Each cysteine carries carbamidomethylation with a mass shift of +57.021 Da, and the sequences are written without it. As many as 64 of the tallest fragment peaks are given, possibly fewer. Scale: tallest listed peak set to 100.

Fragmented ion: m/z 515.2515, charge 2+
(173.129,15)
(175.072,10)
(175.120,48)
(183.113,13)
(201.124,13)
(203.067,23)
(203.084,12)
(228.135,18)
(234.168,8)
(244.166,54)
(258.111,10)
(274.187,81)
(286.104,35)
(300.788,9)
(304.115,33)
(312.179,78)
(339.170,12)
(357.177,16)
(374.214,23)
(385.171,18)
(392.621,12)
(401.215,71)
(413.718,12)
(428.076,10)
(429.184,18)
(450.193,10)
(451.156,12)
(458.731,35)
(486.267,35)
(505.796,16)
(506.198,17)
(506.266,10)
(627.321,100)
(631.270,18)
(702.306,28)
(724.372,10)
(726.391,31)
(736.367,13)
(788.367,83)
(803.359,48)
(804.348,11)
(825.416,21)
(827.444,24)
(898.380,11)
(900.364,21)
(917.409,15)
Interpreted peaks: 175.120 = y1 | 312.179 = y2 | 627.321 = y5 | 726.391 = y6 | 827.444 = y7 | 203.067 = b2 | 304.115 = b3 | 286.104 = b3-18 | 385.171 = b4-18 | 175.072 = a2
Peptide candidates:
1. SDTVLSDHR - 98%
Modified residues: none
Elemental formula: C41H68N14O17
Intensity explained: 33%
Cleavages seen: 5 of 8
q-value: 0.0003
Protein: Large ribosomal subunit protein uL10 (rplJ, O67760)
Observed mass: 1028.488 Da

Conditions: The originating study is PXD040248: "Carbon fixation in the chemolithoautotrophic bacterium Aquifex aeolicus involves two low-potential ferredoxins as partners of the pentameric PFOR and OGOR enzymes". The sample was obtained from Aquifex aeolicus. Experimental condition: strain: VF5; material: cells; medium: SME mineral medium with thiosulfate under H2/CO2; time: late exponential phase; extract: total protein extract (5% SDS), S-Trap digestion. The peptides come from proteins digested with trypsin. Fragmentation: HCD; instrument: Q Exactive.